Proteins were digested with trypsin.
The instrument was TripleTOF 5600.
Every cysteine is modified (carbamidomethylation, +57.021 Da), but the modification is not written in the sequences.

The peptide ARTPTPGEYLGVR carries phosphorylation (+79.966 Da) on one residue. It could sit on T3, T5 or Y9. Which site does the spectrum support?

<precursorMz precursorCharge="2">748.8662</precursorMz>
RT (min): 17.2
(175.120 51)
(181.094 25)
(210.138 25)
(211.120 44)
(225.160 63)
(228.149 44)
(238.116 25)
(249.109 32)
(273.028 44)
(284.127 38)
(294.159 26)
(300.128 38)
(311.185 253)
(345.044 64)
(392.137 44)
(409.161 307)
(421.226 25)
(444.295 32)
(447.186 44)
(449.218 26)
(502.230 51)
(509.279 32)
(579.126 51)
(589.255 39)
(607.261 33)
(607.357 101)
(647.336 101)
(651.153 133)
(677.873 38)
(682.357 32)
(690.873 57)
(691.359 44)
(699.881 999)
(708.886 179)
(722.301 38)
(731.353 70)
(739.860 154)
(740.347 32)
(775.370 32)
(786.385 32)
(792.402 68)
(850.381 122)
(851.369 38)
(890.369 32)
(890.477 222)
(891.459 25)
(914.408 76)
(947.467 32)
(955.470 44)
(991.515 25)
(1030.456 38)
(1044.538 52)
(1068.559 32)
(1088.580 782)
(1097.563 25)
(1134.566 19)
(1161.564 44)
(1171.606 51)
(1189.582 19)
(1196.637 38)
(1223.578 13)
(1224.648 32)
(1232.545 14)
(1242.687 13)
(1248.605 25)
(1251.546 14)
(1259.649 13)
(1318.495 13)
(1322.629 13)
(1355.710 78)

Evidence: b3 at 409.161, y9 at 991.515 and y10 at 1088.580. Fits T3. Does not fit T5. The ion evidence from b3 at 409.161, y8 at 890.477 and y10 at 1088.580 matches a modified T3 and not a modification on Y9. So it is T3: ART[Phospho]PTPGEYLGVR.

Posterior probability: 99%
Assigned peaks: 699.881 [p-H3PO4 2+], 1088.580 [y10], 409.161 [b3], 311.185 [b3-H3PO4], 890.477 [y8], 739.860 [p-H2O 2+], 607.357 [y5], 792.402 [b8-H3PO4], 175.120 [y1], 1171.606 [y11-H3PO4], 955.470 [b9-H3PO4], 211.120 [b2-NH3], 228.149 [b2], 392.137 [b3-NH3], 447.186 [int(PGEY)], 589.255 [b5-H2O], 284.127 [int(PGE)], 607.261 [b5], 740.347 [p-NH3 2+], 890.369 [b8], 1224.648 [b12-H3PO4], 444.295 [y4], 509.279 [b5-H3PO4], 1068.559 [b10-H3PO4], 210.138 [b2-H2O], 991.515 [y9], 1322.629 [b12]